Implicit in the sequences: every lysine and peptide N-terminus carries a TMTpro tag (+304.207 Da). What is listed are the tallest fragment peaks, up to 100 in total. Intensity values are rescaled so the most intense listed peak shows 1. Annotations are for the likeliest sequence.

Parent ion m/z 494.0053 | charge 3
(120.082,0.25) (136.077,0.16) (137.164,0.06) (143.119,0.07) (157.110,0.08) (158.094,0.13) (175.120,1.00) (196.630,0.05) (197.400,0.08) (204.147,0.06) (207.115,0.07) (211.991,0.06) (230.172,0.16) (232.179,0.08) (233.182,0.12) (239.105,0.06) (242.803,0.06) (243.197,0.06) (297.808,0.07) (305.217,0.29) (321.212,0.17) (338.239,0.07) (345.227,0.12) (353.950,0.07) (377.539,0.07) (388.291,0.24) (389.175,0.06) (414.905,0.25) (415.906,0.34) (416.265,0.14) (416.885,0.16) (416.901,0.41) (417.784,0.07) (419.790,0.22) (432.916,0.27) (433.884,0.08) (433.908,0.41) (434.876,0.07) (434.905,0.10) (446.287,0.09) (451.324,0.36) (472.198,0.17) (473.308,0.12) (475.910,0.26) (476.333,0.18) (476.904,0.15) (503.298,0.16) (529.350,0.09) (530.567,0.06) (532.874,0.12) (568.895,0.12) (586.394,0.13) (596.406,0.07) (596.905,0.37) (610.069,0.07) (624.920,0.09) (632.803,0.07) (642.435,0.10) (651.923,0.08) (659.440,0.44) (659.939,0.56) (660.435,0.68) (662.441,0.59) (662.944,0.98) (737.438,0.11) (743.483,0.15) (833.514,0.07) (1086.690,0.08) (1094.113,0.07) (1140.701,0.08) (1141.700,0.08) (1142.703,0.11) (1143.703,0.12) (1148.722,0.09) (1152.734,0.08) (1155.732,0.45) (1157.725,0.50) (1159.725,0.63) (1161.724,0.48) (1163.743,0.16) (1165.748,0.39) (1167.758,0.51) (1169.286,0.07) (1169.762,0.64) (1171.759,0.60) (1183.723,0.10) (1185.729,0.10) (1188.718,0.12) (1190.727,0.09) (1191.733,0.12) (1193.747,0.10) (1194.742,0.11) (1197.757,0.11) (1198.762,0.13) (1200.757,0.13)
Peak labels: y1 +R 175.120, y3 +GI 345.227, y4 +A 416.265, y5 +L 529.350, y6 +L 642.435, y7 +T 743.483, b2²⁺ +KT 419.790, b3²⁺ +L 476.333, b4²⁺ +L 532.874, b6²⁺ +AG 596.905, y1-H2O 157.110, y1-NH3 158.094, tag ion 305.217
Best candidate: KTLLAGIR
Estimated probability: 0.90
Precursor mass error: +9.9 ppm
From protein: Huntingtin-interacting protein 1 (Hip1, Q8VD75)
Protein's organism: Mus musculus

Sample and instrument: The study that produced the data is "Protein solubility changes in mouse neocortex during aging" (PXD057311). Organism: Mus musculus. Experimental condition: run type: fraction series; material: neocortex; fraction: basic pH fraction 42. The proteins had been digested by trypsin. Fragmentation by HCD; spectra measured on Orbitrap Exploris 480.